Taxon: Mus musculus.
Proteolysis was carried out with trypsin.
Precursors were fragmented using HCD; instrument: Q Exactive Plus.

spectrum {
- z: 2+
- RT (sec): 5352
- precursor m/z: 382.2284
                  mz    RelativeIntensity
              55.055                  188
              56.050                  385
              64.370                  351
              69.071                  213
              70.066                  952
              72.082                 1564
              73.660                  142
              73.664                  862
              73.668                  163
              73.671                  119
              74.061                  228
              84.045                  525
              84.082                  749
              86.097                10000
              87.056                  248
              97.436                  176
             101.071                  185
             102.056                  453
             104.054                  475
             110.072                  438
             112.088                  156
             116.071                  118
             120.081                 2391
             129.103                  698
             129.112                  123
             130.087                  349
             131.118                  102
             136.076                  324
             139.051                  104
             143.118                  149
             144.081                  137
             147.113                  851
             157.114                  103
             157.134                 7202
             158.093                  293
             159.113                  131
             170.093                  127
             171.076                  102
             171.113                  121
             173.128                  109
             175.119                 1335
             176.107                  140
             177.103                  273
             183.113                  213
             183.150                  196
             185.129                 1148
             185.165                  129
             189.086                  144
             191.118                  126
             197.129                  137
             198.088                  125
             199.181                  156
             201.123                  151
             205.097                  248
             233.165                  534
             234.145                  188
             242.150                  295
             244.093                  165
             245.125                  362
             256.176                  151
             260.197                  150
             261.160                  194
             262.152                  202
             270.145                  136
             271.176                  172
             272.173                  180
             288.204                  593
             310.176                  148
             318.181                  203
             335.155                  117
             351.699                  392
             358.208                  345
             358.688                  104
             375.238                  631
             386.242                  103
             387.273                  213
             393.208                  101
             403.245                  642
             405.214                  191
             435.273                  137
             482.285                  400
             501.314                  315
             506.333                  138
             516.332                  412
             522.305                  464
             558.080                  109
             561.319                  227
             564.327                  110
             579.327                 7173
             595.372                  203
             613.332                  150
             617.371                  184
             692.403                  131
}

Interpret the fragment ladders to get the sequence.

A precursor at m/z 382.2284 with charge 2+ means a neutral mass of 762.442 Da.

y ions, from the C-terminus, starting at water plus a proton (19.018):
y1 175.119: +156.101 = R
y2 262.152: +87.033 = S
y3 375.238: +113.086 = L/I
y4 522.305: +147.067 = F
y5 579.327: +57.022 = G
y6 692.403: +113.076 = L/I
From the last y ion to the intact peptide (MH+): 71.05 = A

The b series goes from the N-terminus, and its starting value is a proton (1.007):
b2 185.129: +184.122 = tentatively A + L/I, order unknown
b3 242.150: +57.021 = G

The matching sequence is AIGFLSR, which has a calculated mass of 762.439 Da. Telling L from I takes more than these masses.

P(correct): 0.99
Labelled peaks: 175.119 -> y1 +R, 262.152 -> y2 +S, 375.238 -> y3 +L, 522.305 -> y4 +F, 579.327 -> y5 +G, 692.403 -> y6 +I, 185.129 -> b2 +AI, 242.150 -> b3 +G, 158.093 -> y1-17, 245.125 -> y2-17, 358.208 -> y3-17, 561.319 -> y5-18, 157.134 -> a2, 143.118 -> int. IG-28, 171.113 -> int. IG, 173.128 -> int. LS-28, 177.103 -> int. GF-28, 183.113 -> int. LS-18, 201.123 -> int. LS, 205.097 -> int. GF, 233.165 -> int. FL-28, 261.160 -> int. FL, 318.181 -> int. IGF, 405.214 -> int. GFLS, 86.097 -> imm(L/I), 112.088 -> imm(R-17), 120.081 -> imm(F)